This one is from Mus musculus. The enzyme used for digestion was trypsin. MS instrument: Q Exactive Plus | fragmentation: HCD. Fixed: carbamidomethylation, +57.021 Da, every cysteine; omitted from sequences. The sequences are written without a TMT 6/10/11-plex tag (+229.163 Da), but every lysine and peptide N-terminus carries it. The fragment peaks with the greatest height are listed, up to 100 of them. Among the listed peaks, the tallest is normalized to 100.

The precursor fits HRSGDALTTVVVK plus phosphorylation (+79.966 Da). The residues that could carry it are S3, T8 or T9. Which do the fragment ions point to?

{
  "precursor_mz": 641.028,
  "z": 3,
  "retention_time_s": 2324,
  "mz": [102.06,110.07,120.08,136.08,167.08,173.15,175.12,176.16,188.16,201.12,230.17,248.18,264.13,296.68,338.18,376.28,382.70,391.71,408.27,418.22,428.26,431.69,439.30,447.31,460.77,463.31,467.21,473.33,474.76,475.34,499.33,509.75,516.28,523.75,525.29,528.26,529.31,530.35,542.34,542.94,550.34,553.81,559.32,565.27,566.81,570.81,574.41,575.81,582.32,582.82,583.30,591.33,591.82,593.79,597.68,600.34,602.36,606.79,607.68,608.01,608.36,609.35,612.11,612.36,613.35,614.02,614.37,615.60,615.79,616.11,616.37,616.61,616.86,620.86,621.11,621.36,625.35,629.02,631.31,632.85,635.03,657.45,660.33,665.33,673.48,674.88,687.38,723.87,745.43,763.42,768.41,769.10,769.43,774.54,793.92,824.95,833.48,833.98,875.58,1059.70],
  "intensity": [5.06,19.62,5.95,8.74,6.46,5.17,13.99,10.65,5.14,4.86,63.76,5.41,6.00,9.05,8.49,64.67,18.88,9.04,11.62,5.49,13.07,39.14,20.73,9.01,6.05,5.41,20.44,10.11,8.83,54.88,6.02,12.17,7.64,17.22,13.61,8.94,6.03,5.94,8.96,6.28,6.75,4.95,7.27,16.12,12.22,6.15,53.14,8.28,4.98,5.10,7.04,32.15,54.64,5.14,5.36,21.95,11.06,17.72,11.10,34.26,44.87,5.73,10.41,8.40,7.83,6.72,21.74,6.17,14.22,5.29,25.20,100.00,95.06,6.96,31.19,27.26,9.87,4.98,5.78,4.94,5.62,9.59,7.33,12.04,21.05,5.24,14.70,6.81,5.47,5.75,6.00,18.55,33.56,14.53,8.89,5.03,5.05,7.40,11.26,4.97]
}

The modification must be on S3, not on T8, to fit b5(2+) at 431.69, b6(2+) at 467.21 and b7(2+) at 523.75. Ion(s) b5(2+) at 431.69, b6(2+) at 467.21 and b7(2+) at 523.75: match for S3, no match for T9. The peptide is HRS(ph)GDALTTVVVK, with the modification on S3.

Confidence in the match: near certain
Ion assignments: y1 = 376.28 | y2 = 475.34 | y3 = 574.41 | y4 = 673.48 | y5 = 774.54 | y6 = 875.58 | y8 = 1059.70 | y8(2+) = 530.35 | b5(2+) = 431.69 | b6(2+) = 467.21 | b7(2+) = 523.75 | b11(2+) = 723.87 | b3-H3PO4(2+) = 296.68 | b5-H3PO4(2+) = 382.70 | b6-H3PO4(2+) = 418.22 | b7-H3PO4(2+) = 474.76 | b8-H3PO4(2+) = 525.29 | b8-H2O(2+) = 565.27 | b9-H3PO4(2+) = 575.81 | b10-H3PO4(2+) = 625.35 | b10-H2O(2+) = 665.33 | b11-H3PO4(2+) = 674.88 | prec-H2O(3+) = 635.03 | imm H = 110.07 | tag ion = 230.17